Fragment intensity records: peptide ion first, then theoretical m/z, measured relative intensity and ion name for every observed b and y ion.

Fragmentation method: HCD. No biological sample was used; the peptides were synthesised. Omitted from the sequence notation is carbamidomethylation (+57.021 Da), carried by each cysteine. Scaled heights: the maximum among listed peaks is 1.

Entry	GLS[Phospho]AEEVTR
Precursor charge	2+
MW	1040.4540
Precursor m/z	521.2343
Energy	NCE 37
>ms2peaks
- 171.113 ... 0.18 (b2)
- 175.119 ... 0.42 (y1)
- 276.167 ... 0.34 (y2)
- 338.111 ... 0.06 (b3)
- 375.235 ... 0.42 (y3)
- 504.278 ... 0.91 (y4)
- 633.320 ... 1.00 (y5)
- 704.357 ... 0.53 (y6)
- 871.356 ... 0.08 (y7)

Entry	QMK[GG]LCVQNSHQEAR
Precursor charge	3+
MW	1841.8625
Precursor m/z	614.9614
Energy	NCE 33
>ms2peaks
- 175.119 ... 0.30 (y1)
- 246.156 ... 0.35 (y2)
- 260.106 ... 0.17 (b2)
- 320.662 ... 0.20 (y5++)
- 364.178 ... 0.14 (y6++)
- 375.199 ... 0.18 (y3)
- 421.199 ... 0.20 (y7++)
- 485.228 ... 0.26 (y8++)
- 503.257 ... 0.56 (y4)
- 534.763 ... 0.33 (y9++)
- 614.778 ... 1.00 (y10++)
- 640.316 ... 0.46 (y5)
- 671.320 ... 0.61 (y11++)
- 727.348 ... 0.56 (y6)
- 792.389 ... 0.15 (y12++)
- 841.391 ... 0.71 (y7)
- 874.427 ... 0.27 (b6)
- 969.450 ... 0.56 (y8)
- 1068.518 ... 0.19 (y9)

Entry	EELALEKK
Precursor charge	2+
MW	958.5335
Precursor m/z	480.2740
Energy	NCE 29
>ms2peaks
- 147.113 ... 0.46 (y1)
- 259.092 ... 0.46 (b2)
- 275.208 ... 0.55 (y2)
- 294.689 ... 0.07 (y5++)
- 351.231 ... 0.23 (y6++)
- 372.177 ... 0.09 (b3)
- 404.250 ... 0.31 (y3)
- 415.753 ... 0.03 (y7++)
- 517.334 ... 0.60 (y4)
- 588.372 ... 1.00 (y5)
- 701.456 ... 0.75 (y6)
- 813.435 ... 0.13 (b7)
- 830.498 ... 0.10 (y7)

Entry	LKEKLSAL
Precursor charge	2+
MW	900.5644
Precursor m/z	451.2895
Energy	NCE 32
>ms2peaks
- 132.102 ... 0.62 (y1)
- 203.139 ... 0.27 (y2)
- 242.186 ... 0.17 (b2)
- 290.171 ... 0.05 (y3)
- 350.224 ... 0.04 (b6++)
- 371.229 ... 0.47 (b3)
- 385.742 ... 0.10 (b7++)
- 394.747 ... 0.63 (y7++)
- 403.255 ... 0.09 (y4)
- 499.324 ... 0.16 (b4)
- 531.350 ... 0.22 (y5)
- 612.408 ... 0.07 (b5)
- 660.393 ... 1.00 (y6)
- 699.440 ... 0.09 (b6)
- 770.477 ... 0.21 (b7)
- 788.488 ... 0.50 (y7)

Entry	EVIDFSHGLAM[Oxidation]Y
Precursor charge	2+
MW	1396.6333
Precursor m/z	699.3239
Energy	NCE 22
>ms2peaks
- 182.081 ... 0.37 (y1)
- 229.118 ... 1.00 (b2)
- 329.117 ... 0.97 (y2)
- 342.202 ... 0.18 (b3)
- 400.154 ... 0.58 (y3)
- 457.229 ... 0.13 (b4)
- 471.213 ... 0.02 (y8++)
- 499.751 ... 0.02 (b9++)
- 513.238 ... 0.02 (y4)
- 528.726 ... 0.03 (y9++)
- 535.269 ... 0.19 (b10++)
- 570.259 ... 0.05 (y5)
- 585.268 ... 0.43 (y10++)
- 604.298 ... 0.06 (b5)
- 608.787 ... 0.61 (b11++)
- 634.803 ... 0.03 (y11++)
- 691.330 ... 0.01 (b6)
- 707.318 ... 0.10 (y6)
- 794.350 ... 0.32 (y7)
- 828.389 ... 0.04 (b7)
- 885.410 ... 0.04 (b8)
- 941.419 ... 0.28 (y8)
- 998.494 ... 0.49 (b9)
- 1056.446 ... 0.79 (y9)
- 1069.531 ... 0.60 (b10)
- 1169.530 ... 0.69 (y10)
- 1216.567 ... 0.15 (b11)

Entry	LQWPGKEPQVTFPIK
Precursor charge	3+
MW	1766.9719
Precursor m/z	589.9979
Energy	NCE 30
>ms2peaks
- 147.113 ... 0.10 (y1)
- 242.150 ... 0.83 (b2)
- 260.197 ... 0.01 (y2)
- 357.250 ... 0.23 (y3)
- 428.229 ... 0.09 (b3)
- 465.276 ... 0.06 (y8++)
- 504.318 ... 0.06 (y4)
- 593.845 ... 0.04 (y10++)
- 605.366 ... 0.11 (y5)
- 622.356 ... 0.08 (y11++)
- 670.882 ... 1.00 (y12++)
- 704.434 ... 0.06 (y6)
- 754.898 ... 0.05 (b13++)
- 763.922 ... 0.66 (y13++)
- 929.545 ... 0.40 (y8)
- 1058.588 ... 0.12 (y9)
- 1064.552 ... 0.01 (b9)
- 1186.683 ... 0.01 (y10)
- 1243.704 ... 0.06 (y11)
- 1340.757 ... 0.01 (y12)

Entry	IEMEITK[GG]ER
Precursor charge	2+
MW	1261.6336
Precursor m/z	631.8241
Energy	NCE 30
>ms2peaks
- 175.119 ... 0.09 (y1)
- 243.134 ... 0.74 (b2)
- 304.162 ... 0.08 (y2)
- 374.174 ... 0.14 (b3)
- 380.719 ... 0.02 (y5++)
- 445.241 ... 0.01 (y6++)
- 503.217 ... 0.14 (b4)
- 510.761 ... 0.12 (y7++)
- 546.299 ... 0.15 (y3)
- 575.282 ... 0.03 (y8++)
- 616.301 ... 0.01 (b5)
- 647.347 ... 0.76 (y4)
- 760.431 ... 0.58 (y5)
- 889.474 ... 0.57 (y6)
- 959.487 ... 0.01 (b7)
- 1020.514 ... 1.00 (y7)
- 1149.557 ... 0.24 (y8)

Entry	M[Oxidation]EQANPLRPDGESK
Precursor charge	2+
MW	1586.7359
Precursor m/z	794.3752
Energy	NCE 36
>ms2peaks
- 147.113 ... 0.17 (y1)
- 234.145 ... 0.43 (y2)
- 277.085 ... 0.25 (b2)
- 405.144 ... 0.50 (b3)
- 420.209 ... 0.36 (y4)
- 476.181 ... 0.10 (b4)
- 499.767 ... 0.13 (y9++)
- 632.289 ... 0.35 (y6)
- 788.390 ... 0.14 (y7)
- 998.527 ... 1.00 (y9)
- 1112.569 ... 0.33 (y10)
- 1183.607 ... 0.56 (y11)
- 1311.665 ... 0.15 (y12)

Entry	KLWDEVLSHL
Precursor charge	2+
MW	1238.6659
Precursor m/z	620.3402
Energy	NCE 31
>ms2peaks
- 132.102 ... 0.04 (y1)
- 242.186 ... 0.24 (b2)
- 269.161 ... 0.69 (y2)
- 356.193 ... 0.42 (y3)
- 428.266 ... 0.08 (b3)
- 469.277 ... 0.25 (y4)
- 543.293 ... 0.10 (b4)
- 554.793 ... 0.18 (b9++)
- 568.345 ... 0.14 (y5)
- 672.335 ... 0.08 (b5)
- 697.388 ... 0.19 (y6)
- 771.404 ... 0.18 (b6)
- 812.415 ... 0.43 (y7)
- 884.488 ... 0.19 (b7)
- 971.520 ... 0.37 (b8)
- 998.494 ... 1.00 (y8)
- 1111.578 ... 0.40 (y9)

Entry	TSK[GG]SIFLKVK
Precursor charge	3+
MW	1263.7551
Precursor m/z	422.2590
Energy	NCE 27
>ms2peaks
- 147.113 ... 0.16 (y1)
- 189.087 ... 0.21 (b2)
- 244.184 ... 0.07 (y4++)
- 246.181 ... 0.21 (y2)
- 259.632 ... 0.02 (b4++)
- 317.718 ... 0.33 (y5++)
- 374.276 ... 0.33 (y3)
- 417.776 ... 0.06 (y7++)
- 431.225 ... 0.06 (b3)
- 487.360 ... 0.73 (y4)
- 518.257 ... 0.10 (b4)
- 538.845 ... 0.30 (y8++)
- 582.361 ... 0.38 (y9++)
- 631.341 ... 0.12 (b5)
- 634.429 ... 1.00 (y5)
- 747.513 ... 0.14 (y6)
- 778.409 ... 0.04 (b6)
- 834.545 ... 0.26 (y7)
- 891.493 ... 0.04 (b7)

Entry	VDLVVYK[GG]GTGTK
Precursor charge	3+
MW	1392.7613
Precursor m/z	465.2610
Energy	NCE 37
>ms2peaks
- 147.113 ... 0.21 (y1)
- 215.103 ... 0.37 (b2)
- 248.160 ... 0.11 (y2)
- 305.182 ... 0.19 (y3)
- 328.187 ... 0.60 (b3)
- 353.198 ... 0.03 (y6++)
- 406.230 ... 0.27 (y4)
- 427.255 ... 0.12 (b4)
- 434.730 ... 0.09 (y7++)
- 463.251 ... 1.00 (y5)
- 484.264 ... 0.04 (y8++)
- 705.389 ... 0.52 (y6)
- 868.452 ... 0.71 (y7)
- 967.521 ... 0.48 (y8)
- 1066.589 ... 0.11 (y9)

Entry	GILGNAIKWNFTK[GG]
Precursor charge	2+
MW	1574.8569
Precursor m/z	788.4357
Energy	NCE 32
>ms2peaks
- 171.113 ... 0.30 (b2)
- 261.156 ... 1.00 (y1)
- 362.203 ... 0.67 (y2)
- 509.272 ... 0.53 (y3)
- 526.298 ... 0.21 (b6)
- 646.841 ... 0.14 (y10++)
- 703.383 ... 0.14 (y11++)
- 809.394 ... 0.21 (y5)
- 937.489 ... 0.59 (y6)
- 953.557 ... 0.17 (b9)
- 1050.573 ... 0.44 (y7)
- 1067.600 ... 0.13 (b10)
- 1121.610 ... 0.24 (y8)
- 1235.653 ... 0.26 (y9)
- 1292.675 ... 0.41 (y10)
- 1315.716 ... 0.14 (b12)

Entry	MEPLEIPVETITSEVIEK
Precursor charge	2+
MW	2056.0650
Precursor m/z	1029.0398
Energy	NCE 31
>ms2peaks
- 147.113 ... 0.02 (y1)
- 261.090 ... 0.18 (b2)
- 276.155 ... 0.04 (y2)
- 358.143 ... 0.08 (b3)
- 389.239 ... 0.04 (y3)
- 471.227 ... 0.09 (b4)
- 488.308 ... 0.06 (y4)
- 600.270 ... 0.30 (b5)
- 617.350 ... 0.04 (y5)
- 672.866 ... 0.05 (y12++)
- 704.383 ... 0.07 (y6)
- 713.354 ... 0.14 (b6)
- 729.409 ... 0.03 (y13++)
- 805.430 ... 0.12 (y7)
- 898.998 ... 0.02 (y16++)
- 918.514 ... 0.04 (y8)
- 1019.562 ... 0.06 (y9)
- 1148.604 ... 0.07 (y10)
- 1247.673 ... 0.04 (y11)
- 1344.726 ... 1.00 (y12)
- 1457.810 ... 0.10 (y13)
- 1586.852 ... 0.04 (y14)
- 1796.989 ... 0.01 (y16)